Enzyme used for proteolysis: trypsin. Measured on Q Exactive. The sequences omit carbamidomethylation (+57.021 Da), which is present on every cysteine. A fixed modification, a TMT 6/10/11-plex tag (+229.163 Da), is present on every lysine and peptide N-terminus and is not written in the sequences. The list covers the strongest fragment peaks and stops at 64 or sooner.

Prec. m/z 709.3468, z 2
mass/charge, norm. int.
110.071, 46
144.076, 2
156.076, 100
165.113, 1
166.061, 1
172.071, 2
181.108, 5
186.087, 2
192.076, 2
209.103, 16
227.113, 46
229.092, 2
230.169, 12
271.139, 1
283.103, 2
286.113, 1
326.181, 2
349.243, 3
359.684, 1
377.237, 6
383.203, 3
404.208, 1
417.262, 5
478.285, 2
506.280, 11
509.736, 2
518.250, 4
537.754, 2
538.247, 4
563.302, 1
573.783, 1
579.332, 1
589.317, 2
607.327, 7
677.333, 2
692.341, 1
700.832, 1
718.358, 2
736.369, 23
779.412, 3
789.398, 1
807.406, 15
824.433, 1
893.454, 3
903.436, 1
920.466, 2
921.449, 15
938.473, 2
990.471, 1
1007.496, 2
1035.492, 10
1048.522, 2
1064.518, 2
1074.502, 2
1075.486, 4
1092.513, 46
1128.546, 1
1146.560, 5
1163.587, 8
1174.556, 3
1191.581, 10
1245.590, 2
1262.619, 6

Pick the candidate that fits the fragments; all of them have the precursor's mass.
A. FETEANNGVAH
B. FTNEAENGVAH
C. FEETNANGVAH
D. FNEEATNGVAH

FETEANNGVAH, choice A. The number of matched b and y ions is 14 for A, 11 for B, 12 for C and 10 for D.

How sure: 99%
What each peak is: 156.076 = y1 | 227.113 = y2 | 326.181 = y3 | 383.203 = y4 | 377.237 = b1 | 506.280 = b2 | 607.327 = b3 | 736.369 = b4 | 807.406 = b5 | 921.449 = b6 | 1035.492 = b7 | 1092.513 = b8 | 1191.581 = b9 | 1262.619 = b10 | 209.103 = y2-H2O | 589.317 = b3-H2O | 718.358 = b4-H2O | 789.398 = b5-H2O | 903.436 = b6-H2O | 1074.502 = b8-H2O | 1075.486 = b8-NH3 | 1174.556 = b9-NH3 | 1245.590 = b10-NH3 | 349.243 = a1 | 478.285 = a2 | 579.332 = a3 | 779.412 = a5 | 893.454 = a6 | 1007.496 = a7 | 1064.518 = a8 | 1163.587 = a9 | 700.832 = prec-NH3²⁺ | 144.076 = NG-CO internal | 172.071 = NG internal | 186.087 = AN internal | 229.092 = NN internal | 271.139 = NGV internal | 286.113 = NNG internal | 110.071 = Imm-H | 230.169 = intact tag